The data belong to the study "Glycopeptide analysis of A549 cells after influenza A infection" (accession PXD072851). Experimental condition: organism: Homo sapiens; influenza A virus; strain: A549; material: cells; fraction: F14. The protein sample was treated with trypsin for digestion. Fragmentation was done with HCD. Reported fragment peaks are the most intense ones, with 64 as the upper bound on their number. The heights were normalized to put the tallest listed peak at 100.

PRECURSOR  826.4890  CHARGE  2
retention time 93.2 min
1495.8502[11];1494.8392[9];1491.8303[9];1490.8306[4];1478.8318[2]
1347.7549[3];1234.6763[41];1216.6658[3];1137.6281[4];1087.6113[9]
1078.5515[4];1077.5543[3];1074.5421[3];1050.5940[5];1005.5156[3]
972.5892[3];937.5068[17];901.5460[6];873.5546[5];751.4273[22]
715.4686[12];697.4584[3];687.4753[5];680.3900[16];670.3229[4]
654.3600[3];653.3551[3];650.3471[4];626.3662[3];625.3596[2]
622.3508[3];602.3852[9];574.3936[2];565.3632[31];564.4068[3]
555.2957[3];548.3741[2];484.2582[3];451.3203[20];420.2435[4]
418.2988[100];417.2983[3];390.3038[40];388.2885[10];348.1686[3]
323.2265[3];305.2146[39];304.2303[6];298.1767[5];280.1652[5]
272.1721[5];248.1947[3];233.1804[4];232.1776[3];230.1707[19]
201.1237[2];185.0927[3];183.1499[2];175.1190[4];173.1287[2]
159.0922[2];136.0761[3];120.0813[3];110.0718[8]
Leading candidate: (tmtpro)-LPSLWADNK(tmtpro)
Match confidence: near certain
PTMs: a TMTpro tag on the N-terminus and a TMTpro tag on K9
Error: +2.7 ppm
Backbone bonds with an ion: 8 of 8
Neutral mass: 1650.963 Da
Order taken from the database: none
Explained peaks:
451.32: y1+
565.36: y2+
680.39: y3+
751.43: y4+
937.51: y5+
1050.59: y6+
1137.63: y7+
1234.68: y8+
418.30: b1+
602.39: b3+
715.47: b4+
901.55: b5+
972.59: b6+
1087.61: b7+
1216.67: y8-H2O+
697.46: b4-H2O+
390.30: a1+
574.39: a3+
687.48: a4+
873.55: a5+
173.13: internal SL-CO
185.09: internal PS
201.12: internal SL
280.17: internal PSL-H2O
298.18: internal PSL
484.26: internal PSLW
555.30: internal PSLWA
670.32: internal PSLWAD
159.09: imm. W
305.21: intact tag